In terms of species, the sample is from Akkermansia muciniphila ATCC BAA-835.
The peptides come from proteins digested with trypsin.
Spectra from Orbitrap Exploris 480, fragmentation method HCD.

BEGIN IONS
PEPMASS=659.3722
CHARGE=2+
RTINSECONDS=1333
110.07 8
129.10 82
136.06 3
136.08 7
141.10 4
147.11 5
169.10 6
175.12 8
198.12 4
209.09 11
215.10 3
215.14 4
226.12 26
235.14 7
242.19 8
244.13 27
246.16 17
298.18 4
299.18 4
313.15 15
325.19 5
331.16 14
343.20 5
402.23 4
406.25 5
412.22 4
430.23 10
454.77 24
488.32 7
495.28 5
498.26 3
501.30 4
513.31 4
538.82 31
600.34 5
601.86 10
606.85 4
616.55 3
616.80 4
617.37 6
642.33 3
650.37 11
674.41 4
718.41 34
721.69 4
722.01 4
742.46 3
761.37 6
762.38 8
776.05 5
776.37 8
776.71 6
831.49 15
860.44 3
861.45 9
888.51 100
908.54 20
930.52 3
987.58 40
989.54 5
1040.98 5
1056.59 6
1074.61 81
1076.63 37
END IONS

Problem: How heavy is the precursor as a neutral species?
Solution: 1316.730 Da, i.e. (m/z − 1.00728) × 2.

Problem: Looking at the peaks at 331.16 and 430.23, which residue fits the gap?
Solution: They sit 99.07 apart, and that matches valine (V) (residue mass 99.07).

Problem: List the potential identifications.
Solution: DKSVGITETVLR
Assignment confidence: 0.99

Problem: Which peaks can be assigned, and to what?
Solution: 175.12 y1+; 215.14 int(IT); 226.12 b2-H2O+; 244.13 b2+; 313.15 b3-H2O+; 331.16 b3+; 402.23 a4+; 412.22 b4-H2O+; 430.23 b4+; 488.32 y4+; 600.34 b6+; 601.86 y11++; 617.37 y5+; 718.41 y6+; 831.49 y7+; 888.51 y8+; 987.58 y9+; 1074.61 y10+

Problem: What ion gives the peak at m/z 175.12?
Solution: m/z 175.12 is labelled y1+, which refers to the last residue (R), charge 1+.

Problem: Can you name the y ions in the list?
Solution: y1, y4, y5, y6, y7, y8, y9, y10 and y11.

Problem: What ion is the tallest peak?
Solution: What appears at m/z 888.51 is y8+, namely the last 8 residues (GITETVLR), charge 1+.

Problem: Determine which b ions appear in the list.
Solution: b2, b3, b4 and b6.